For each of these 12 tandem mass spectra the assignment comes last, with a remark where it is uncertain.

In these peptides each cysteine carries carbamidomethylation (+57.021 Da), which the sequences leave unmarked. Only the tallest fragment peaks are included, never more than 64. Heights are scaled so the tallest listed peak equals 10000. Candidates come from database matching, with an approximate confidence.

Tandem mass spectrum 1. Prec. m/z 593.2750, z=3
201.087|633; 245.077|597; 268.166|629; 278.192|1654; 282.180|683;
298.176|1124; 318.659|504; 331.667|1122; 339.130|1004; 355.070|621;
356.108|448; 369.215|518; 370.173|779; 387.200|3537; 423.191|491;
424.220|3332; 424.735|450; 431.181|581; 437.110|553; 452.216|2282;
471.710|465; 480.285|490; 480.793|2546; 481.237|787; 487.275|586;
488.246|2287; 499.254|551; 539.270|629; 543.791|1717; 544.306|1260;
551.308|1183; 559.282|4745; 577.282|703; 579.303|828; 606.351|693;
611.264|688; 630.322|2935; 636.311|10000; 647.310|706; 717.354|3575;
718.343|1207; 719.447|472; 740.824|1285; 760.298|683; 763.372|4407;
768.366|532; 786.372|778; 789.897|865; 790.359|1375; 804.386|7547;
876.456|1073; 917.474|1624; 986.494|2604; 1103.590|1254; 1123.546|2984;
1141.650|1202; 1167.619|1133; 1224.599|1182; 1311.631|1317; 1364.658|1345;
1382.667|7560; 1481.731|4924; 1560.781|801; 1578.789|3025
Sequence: TPVASTHS(ph)ISSAATPDR (95%)
Precursor error: -0.7 ppm | Bond coverage: 11 of 16 | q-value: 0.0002 | Organism: Homo sapiens | Neutral mass: 1776.803 Da
Annotated peaks: int. PVA = 268.166, b3 = 298.176, b4 = 369.215, y3-NH3 = 370.173, y3 = 387.200, b8++ = 431.181, y4 = 488.246, y5 = 559.282, y11++ = 611.264, y6 = 630.322, y7 = 717.354, y14++ = 740.824, b8-H3PO4 = 763.372, y8-H2O = 786.372, y16-H3PO4++ = 789.897, y15++ = 790.359, y8 = 804.386, b9-H3PO4 = 876.456, y9 = 917.474, y10-H3PO4 = 986.494, y11-H3PO4 = 1123.546, y12-H3PO4 = 1224.599, y13-H3PO4 = 1311.631, y14-H3PO4 = 1382.667, y15-H3PO4 = 1481.731, y16-H3PO4 = 1578.789

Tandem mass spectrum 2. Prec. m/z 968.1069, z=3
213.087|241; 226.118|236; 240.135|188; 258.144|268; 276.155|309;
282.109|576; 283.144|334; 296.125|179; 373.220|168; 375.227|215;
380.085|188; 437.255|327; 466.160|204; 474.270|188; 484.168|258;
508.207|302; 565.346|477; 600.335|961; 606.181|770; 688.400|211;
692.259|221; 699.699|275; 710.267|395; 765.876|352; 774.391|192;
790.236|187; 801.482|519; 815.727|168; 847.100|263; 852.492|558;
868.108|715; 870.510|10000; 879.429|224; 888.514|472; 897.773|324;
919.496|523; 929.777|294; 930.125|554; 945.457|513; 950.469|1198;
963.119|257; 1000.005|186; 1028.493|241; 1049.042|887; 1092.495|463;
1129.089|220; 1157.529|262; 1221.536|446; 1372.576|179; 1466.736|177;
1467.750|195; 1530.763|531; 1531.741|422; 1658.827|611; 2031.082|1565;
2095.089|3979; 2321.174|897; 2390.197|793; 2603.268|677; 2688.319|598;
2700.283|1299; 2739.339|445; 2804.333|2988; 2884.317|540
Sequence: DS(ph)PDSPEPPNKKPLVEM(ox)DETPQVEK (65%); DSPDS(ph)PEPPNKKPLVEM(ox)DETPQVEK (20%)
Too few site-determining ions to place the modification firmly.
Organism: Homo sapiens | Neutral mass: 2901.299 Da
Annotated peaks (best match): y2-H2O = 258.144, y2 = 276.155, b3-H3PO4 = 282.109, y3 = 375.227, b3 = 380.085, int. PPNK = 437.255, b5-H3PO4 = 484.168, int. PPNKK = 565.346, y5 = 600.335, b7-H3PO4 = 710.267, y13++ = 765.876, b7-H2O = 790.236, y8 = 945.457, y9-CH4SO = 1028.493, y9 = 1092.495, y10 = 1221.536, b12 = 1372.576, y13-CH4SO = 1466.736, y13-CH4SO M+1 = 1467.750, y13 = 1530.763, y14 = 1658.827, y18-CH4SO = 2031.082, y18 = 2095.089, y20 = 2321.174, y21-H2O = 2390.197, y23-NH3 = 2603.268

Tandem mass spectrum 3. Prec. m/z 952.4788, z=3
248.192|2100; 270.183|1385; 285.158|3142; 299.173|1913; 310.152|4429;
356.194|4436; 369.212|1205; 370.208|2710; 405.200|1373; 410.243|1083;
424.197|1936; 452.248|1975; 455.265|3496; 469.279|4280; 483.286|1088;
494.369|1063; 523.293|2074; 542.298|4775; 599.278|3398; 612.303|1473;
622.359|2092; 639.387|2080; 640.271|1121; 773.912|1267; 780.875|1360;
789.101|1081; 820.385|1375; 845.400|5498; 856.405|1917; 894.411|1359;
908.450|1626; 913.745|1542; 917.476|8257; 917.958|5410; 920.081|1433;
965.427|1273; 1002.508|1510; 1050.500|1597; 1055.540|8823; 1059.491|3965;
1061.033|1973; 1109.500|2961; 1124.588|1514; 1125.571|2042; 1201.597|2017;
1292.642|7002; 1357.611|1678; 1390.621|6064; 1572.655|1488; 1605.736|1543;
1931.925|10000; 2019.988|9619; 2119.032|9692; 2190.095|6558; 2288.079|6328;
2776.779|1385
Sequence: VAVNALAVGEPGTASKPAS(ph)PIGGPTQEEK (90%)
Precursor error: +1.1 ppm | Bond coverage: 11 of 28 | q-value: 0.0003 | Organism: Homo sapiens | Neutral mass: 2854.415 Da
Annotated peaks: b3 = 270.183, int. AVN = 285.158, int. NAL = 299.173, int. AVNA = 356.194, int. NALA = 370.208, y3 = 405.200, b5 = 455.265, int. PIGGPT = 523.293, int. PGTASK = 542.298, b7-NH3 = 622.359, b7 = 639.387, y8 = 845.400, y19-H3PO4++ = 917.476, y21-H2O++ = 1050.500, y10 = 1055.540, y21++ = 1059.491, y13-H3PO4 = 1292.642, y13 = 1390.621, y15 = 1605.736, y19 = 1931.925, y21-H3PO4 = 2019.988, y22-H3PO4 = 2119.032, y23-H3PO4 = 2190.095, y23 = 2288.079

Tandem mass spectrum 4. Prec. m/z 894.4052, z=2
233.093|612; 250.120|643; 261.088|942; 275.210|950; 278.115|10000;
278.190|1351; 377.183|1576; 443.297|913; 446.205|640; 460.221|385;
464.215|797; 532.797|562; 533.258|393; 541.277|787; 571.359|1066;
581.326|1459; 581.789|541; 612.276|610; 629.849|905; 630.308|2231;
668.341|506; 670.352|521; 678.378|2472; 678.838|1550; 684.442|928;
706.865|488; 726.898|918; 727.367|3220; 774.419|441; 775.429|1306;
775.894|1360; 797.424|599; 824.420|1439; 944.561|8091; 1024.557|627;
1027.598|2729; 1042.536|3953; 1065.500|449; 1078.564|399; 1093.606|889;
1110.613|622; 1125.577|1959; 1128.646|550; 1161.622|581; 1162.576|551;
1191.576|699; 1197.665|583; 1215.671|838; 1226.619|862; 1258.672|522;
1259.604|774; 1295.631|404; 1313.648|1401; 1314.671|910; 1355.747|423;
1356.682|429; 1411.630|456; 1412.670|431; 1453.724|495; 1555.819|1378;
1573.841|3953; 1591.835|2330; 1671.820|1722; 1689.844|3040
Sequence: YNVSTT(ph)PYLQS(ph)VKK (99%)
Precursor error: +0.8 ppm | Bond coverage: 7 of 13 | Organism: Homo sapiens | Neutral mass: 1786.796 Da
Annotated peaks: a2 = 250.120, b2-NH3 = 261.088, y2 = 275.210, b2 = 278.115, b3 = 377.183, y4-H3PO4 = 443.297, b4-H2O = 446.205, b4 = 464.215, y4 = 541.277, y5-H3PO4 = 571.359, y9++ = 612.276, y6-H3PO4 = 684.442, y12-H3PO4++ = 706.865, y8-H3PO4 = 944.561, y8 = 1042.536, y9-H3PO4 = 1125.577, y10-H3PO4 = 1226.619, y11-H3PO4 = 1313.648, y11 = 1411.630

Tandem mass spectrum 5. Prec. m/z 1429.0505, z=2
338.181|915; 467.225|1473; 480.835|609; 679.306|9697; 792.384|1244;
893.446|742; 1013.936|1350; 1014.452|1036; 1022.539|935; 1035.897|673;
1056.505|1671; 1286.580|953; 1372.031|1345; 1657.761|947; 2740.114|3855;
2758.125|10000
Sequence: DTSENADGQS(ph)DENKDDYTIPDEYR (80%); DTS(ph)ENADGQSDENKDDYTIPDEYR (5%)
Too few site-determining ions to place the modification firmly.
Organism: Homo sapiens | Neutral mass: 2856.086 Da
Annotated peaks (best match): y2 = 338.181, y3 = 467.225, y5 = 679.306, y6 = 792.384, y7 = 893.446, y17-H3PO4++ = 1013.936, y8 = 1056.505, y13 = 1657.761

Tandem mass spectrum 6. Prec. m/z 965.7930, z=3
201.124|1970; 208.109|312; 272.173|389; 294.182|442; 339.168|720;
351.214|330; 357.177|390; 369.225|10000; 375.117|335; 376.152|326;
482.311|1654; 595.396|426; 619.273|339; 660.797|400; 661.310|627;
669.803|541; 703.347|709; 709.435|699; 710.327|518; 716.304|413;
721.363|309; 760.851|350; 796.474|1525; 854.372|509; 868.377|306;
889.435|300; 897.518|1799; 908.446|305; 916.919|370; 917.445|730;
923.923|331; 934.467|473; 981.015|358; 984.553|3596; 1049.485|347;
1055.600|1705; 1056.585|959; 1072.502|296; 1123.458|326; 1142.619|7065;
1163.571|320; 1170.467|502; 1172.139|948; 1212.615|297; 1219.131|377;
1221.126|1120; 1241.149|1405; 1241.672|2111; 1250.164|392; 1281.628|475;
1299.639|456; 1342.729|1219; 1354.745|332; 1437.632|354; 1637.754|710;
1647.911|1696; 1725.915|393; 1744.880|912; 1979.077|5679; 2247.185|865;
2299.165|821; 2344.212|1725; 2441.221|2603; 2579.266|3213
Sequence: TVSS(ph)PPTS(ph)PRPGSAATVSASTSNIIPPR (65%); TVS(ph)SPPTS(ph)PRPGSAATVSASTSNIIPPR (15%); TVSS(ph)PPT(ph)SPRPGSAATVSASTSNIIPPR (15%)
Too few site-determining ions to place the modification firmly.
Organism: Homo sapiens | Neutral mass: 2894.357 Da
Annotated peaks (best match): b2 = 201.124, y2 = 272.173, y3-H2O = 351.214, b4-H3PO4 = 357.177, y3 = 369.225, y4 = 482.311, y5 = 595.396, y6 = 709.435, y7 = 796.474, b17-H2O++ = 868.377, y8 = 897.518, y9 = 984.553, y10 = 1055.600, b10-H3PO4 = 1072.502, y11 = 1142.619, y23-H2O++ = 1163.571, b10 = 1170.467, y24-H3PO4++ = 1172.139, y24-NH3++ = 1212.615, y24++ = 1221.126, y12 = 1241.672, y13 = 1342.729, y18 = 1725.915, y20 = 1979.077, y24 = 2441.221

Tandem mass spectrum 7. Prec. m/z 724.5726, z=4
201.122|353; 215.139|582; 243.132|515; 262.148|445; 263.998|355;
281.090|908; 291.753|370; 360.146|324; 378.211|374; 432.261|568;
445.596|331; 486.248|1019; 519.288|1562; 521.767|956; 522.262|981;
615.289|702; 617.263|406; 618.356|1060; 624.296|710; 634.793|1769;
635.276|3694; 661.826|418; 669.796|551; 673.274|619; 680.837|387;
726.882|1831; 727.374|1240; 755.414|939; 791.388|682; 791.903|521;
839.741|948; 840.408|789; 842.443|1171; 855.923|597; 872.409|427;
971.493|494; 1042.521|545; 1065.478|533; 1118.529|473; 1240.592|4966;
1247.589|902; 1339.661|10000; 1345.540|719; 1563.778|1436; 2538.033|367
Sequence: VT(ph)PTKESYTEEIVS(ph)EAESHVSGISR (40%); VTPTKES(ph)YTEEIVS(ph)EAESHVSGISR (30%); VTPT(ph)KESYTEEIVS(ph)EAESHVSGISR (20%); VTPTKESYT(ph)EEIVS(ph)EAESHVSGISR (10%)
Too few site-determining ions to place the modification firmly.
Organism: Homo sapiens | Neutral mass: 2894.261 Da
Annotated peaks (best match): int. IS = 201.122, int. EI-CO = 215.139, int. EI = 243.132, y2 = 262.148, b2 = 281.090, y7++ = 378.211, y4 = 432.261, y9++ = 486.248, y5 = 519.288, y10++ = 521.767, y6 = 618.356, b11-H3PO4++ = 624.296, y12++ = 669.796, b11++ = 673.274, b12-H3PO4++ = 680.837, y14-H3PO4++ = 726.882, y7 = 755.414, y15-H3PO4++ = 791.388, y8 = 842.443, y16-H3PO4++ = 855.923, y23+++ = 872.409, y9 = 971.493, y10 = 1042.521, b10-H3PO4 = 1118.529, y12-H3PO4 = 1240.592, b11-H3PO4 = 1247.589, y13-H3PO4 = 1339.661, b11 = 1345.540

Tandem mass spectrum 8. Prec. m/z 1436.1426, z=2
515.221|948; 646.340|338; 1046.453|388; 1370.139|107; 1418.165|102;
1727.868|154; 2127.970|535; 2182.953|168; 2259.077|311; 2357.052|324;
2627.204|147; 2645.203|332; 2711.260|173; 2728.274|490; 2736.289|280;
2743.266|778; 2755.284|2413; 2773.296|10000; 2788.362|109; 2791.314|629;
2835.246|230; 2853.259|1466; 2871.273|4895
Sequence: RGEGDAPFSEPGTTSTQRPSS(ph)PETATK (35%); RGEGDAPFSEPGTTS(ph)TQRPSSPETATK (5%); RGEGDAPFSEPGTTSTQRPS(ph)SPETATK (5%)
Too few site-determining ions to place the modification firmly.
Neutral mass: 2870.271 Da
Annotated peaks (best match): b5 = 515.221, y6 = 646.340, b10 = 1046.453, y17-H3PO4 = 1727.868, b21-H3PO4 = 2127.970, y22-H3PO4 = 2259.077, y22 = 2357.052, b26-H3PO4 = 2627.204, prec = 2871.273

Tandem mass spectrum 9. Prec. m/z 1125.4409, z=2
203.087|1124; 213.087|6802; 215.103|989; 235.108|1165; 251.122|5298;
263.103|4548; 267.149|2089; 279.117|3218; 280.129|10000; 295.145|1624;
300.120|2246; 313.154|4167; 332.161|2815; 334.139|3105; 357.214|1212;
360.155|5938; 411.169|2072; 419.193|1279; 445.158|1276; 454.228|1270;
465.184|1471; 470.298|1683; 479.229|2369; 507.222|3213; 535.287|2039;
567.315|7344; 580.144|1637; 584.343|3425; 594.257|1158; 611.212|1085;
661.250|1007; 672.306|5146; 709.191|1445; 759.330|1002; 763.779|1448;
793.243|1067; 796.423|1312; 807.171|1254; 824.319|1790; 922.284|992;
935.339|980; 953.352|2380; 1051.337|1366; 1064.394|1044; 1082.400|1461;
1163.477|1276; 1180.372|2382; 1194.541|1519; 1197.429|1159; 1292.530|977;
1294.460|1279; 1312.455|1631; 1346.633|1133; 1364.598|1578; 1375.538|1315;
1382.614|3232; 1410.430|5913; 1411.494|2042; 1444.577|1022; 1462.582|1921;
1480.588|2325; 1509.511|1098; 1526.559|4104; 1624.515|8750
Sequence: KDILNPDS(ph)S(ph)METSPDFFF (80%); KDILNPDS(ph)SMETS(ph)PDFFF (5%); KDILNPDS(ph)SMET(ph)SPDFFF (5%)
Too few site-determining ions to place the modification firmly.
Organism: Homo sapiens | Neutral mass: 2248.867 Da
Annotated peaks (best match): y2-H2O = 295.145, y2 = 313.154, b3 = 357.214, b4 = 470.298, b5-NH3 = 567.315, b5 = 584.343, y5 = 672.306, y6 = 759.330, b7 = 796.423, b10-H3PO4 = 1163.477, b11-H3PO4 = 1292.530, b13-H3PO4 = 1480.588

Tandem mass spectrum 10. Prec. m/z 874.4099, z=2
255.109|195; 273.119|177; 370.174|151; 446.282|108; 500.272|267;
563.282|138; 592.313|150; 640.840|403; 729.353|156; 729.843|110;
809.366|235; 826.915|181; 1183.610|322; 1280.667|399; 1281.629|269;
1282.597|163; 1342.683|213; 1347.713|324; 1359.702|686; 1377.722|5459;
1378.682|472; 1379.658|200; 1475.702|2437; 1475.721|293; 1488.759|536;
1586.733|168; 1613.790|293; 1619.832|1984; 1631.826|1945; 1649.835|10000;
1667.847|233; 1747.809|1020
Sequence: GSQPPPAAESQSS(ph)LRR (45%); GSQPPPAAESQS(ph)SLRR (40%)
Too few site-determining ions to place the modification firmly.
Organism: Homo sapiens | Neutral mass: 1746.805 Da
Annotated peaks (best match): b3-H2O = 255.109, b3 = 273.119, b4 = 370.174, int. PPPAAE = 563.282, y11-H3PO4++ = 592.313, y12-H3PO4++ = 640.840, y13-H2O++ = 729.353, y13-NH3++ = 729.843, y6-NH3 = 809.366, y11-H3PO4 = 1183.610, y12-H3PO4 = 1280.667, y13-H3PO4 = 1377.722, y13 = 1475.702, b15-H3PO4 = 1475.721, y14-NH3 = 1586.733, prec = 1747.809

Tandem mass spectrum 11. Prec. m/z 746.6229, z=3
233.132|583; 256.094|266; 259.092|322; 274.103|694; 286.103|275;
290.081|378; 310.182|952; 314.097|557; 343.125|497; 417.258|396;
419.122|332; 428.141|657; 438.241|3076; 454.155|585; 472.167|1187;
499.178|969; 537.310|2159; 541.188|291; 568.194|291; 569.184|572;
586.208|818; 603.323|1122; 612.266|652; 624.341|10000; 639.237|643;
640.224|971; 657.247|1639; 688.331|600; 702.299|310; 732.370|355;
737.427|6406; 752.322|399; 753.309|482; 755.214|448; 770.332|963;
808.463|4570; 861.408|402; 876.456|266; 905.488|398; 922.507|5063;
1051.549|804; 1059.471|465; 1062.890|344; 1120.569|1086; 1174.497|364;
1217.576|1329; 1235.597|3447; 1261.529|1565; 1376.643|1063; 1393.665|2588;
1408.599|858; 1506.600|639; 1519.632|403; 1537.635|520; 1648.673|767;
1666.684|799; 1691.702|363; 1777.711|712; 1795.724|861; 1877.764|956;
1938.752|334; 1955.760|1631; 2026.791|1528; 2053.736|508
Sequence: IACEEEFSDS(ph)EEEGEGGRK (85%); IACEEEFS(ph)DSEEEGEGGRK (10%)
Too few site-determining ions to place the modification firmly.
Precursor error: +0.1 ppm | Bond coverage: 6 of 18 | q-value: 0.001 | Organism: Homo sapiens | Neutral mass: 2236.847 Da
Annotated peaks (best match): y4 = 417.258, y6 = 603.323, y7 = 732.370, y8 = 861.408, y10-H3PO4 = 1059.471, y18++ = 1062.890, y11-H3PO4 = 1174.497, y12-H3PO4 = 1261.529, y13-H3PO4 = 1408.599, y14-H3PO4 = 1537.635, y15-H3PO4 = 1666.684, y16-H3PO4 = 1795.724, y17-H3PO4 = 1955.760, y18-H3PO4 = 2026.791, y17 = 2053.736

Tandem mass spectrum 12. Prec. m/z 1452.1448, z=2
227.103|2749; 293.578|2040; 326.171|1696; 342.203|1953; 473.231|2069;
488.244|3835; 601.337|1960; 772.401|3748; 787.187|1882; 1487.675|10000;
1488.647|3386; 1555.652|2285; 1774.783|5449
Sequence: LLDLSDSTSVAS(ph)FPSADETDGNLPESR (40%); LLDLSDSTS(ph)VASFPSADETDGNLPESR (5%)
Too few site-determining ions to place the modification firmly.
Neutral mass: 2902.275 Da
Annotated peaks (best match): int. PE = 227.103, b3 = 342.203, y4 = 488.244, y5 = 601.337, y7 = 772.401, y14 = 1487.675, y17-H3PO4 = 1774.783

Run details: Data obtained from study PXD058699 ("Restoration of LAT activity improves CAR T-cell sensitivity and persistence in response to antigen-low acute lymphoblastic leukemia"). Sampled organism(s): Homo sapiens. The study asks why CD22BBz CAR T-cells respond poorly to antigen-low leukemia, using SILAC phosphoproteomics. CD22BBz CAR Jurkat cells were co-incubated for 15 minutes with NALM6 cells expressing wild-type or low CD22. Heavy and light CAR-Jurkat cells were mixed per replicate, with label-flip in two of four replicates. Protease: trypsin. Analysis was carried out on Q Exactive HF-X. The peak lists were processed by MaxQuant, which moves fragments of known charge to their 1+ m/z.